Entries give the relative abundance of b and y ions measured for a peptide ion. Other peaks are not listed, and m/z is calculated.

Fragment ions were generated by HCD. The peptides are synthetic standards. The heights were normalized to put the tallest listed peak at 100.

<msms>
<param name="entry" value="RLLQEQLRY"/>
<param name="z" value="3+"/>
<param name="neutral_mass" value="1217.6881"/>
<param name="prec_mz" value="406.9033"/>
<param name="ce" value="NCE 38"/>
<mz>182.0812 256.1712 270.1924 290.1661 338.1823 383.2765 451.2664 511.3351 579.3250 640.3777 708.3675</mz>
<intensity>20 3 100 5 30 92 52 34 37 16 27</intensity>
<annotation>"y1" "b4 2+" "b2" "y4 2+" "y2" "b3" "y3" "b4" "y4" "b5" "y5"</annotation>
</msms>

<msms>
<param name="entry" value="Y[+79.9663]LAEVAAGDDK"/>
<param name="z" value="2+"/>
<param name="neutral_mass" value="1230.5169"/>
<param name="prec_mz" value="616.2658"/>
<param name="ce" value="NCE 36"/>
<mz>147.1128 262.1397 357.1210 377.1667 428.1581 434.1881 505.2253 557.2007 576.2624 675.3308 804.3734 875.4105 988.4946</mz>
<intensity>27 53 84 17 26 53 66 6 100 60 39 78 2</intensity>
<annotation>"y1" "y2" "b2" "y3" "b3" "y4" "y5" "b4" "y6" "y7" "y8" "y9" "y10"</annotation>
</msms>

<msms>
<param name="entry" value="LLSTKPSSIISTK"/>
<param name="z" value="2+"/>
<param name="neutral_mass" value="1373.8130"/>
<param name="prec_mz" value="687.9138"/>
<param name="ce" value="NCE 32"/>
<mz>147.1128 227.1754 248.1605 314.2074 335.1925 415.2551 416.7424 448.2766 480.7899 531.3137 543.3501 561.3607 574.8297 631.3718 648.3926 727.4349 735.4247 814.4669 832.4775 927.5510 960.5724 1040.6350 1061.6201 1127.6670 1148.6521 1261.7362</mz>
<intensity>13 34 13 9 27 3 2 11 8 3 4 2 32 18 3 2 4 12 100 6 11 3 8 2 24 1</intensity>
<annotation>"y1" "b2" "y2" "b3" "y3" "b4" "y8 2+" "y4" "y9 2+" "y10 2+" "b5" "y5" "y11 2+" "y12 2+" "y6" "b7" "y7" "b8" "y8" "b9" "y9" "b10" "y10" "b11" "y11" "y12"</annotation>
</msms>